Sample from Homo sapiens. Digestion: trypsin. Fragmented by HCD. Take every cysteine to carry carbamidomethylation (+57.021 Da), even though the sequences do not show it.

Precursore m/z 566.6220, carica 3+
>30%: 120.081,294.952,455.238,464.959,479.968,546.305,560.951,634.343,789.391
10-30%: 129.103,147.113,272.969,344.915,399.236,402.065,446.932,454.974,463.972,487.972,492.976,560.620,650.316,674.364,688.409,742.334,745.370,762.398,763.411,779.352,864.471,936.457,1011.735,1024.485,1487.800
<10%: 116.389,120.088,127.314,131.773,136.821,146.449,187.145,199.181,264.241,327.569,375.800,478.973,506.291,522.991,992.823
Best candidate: REIFQDFQEETKK, probability 99%
PTMs: none
Formula: C75H116N20O25
Calculated mass: 1696.8420 Da
Precursor error: +1.2 ppm
Matched intensity: 52%
Bond coverage: 7 of 12
Protein match: La-related protein 1B (LARP1B, Q659C4)
Residues: 790-802
Protein's organism: Homo sapiens
Measured neutral mass: 1696.844 Da
Marked peaks: imm(F) at 120.081 | y1-H2O at 129.103 | y1 at 147.113 | b3 at 399.236 | y7++ at 455.238 | b4 at 546.305 | prec-H2O+++ at 560.620 | prec-NH3+++ at 560.951 | y5 at 634.343 | y10++ at 650.316 | b5 at 674.364 | y6-NH3 at 745.370 | y6 at 762.398 | b6 at 789.391 | b7 at 936.457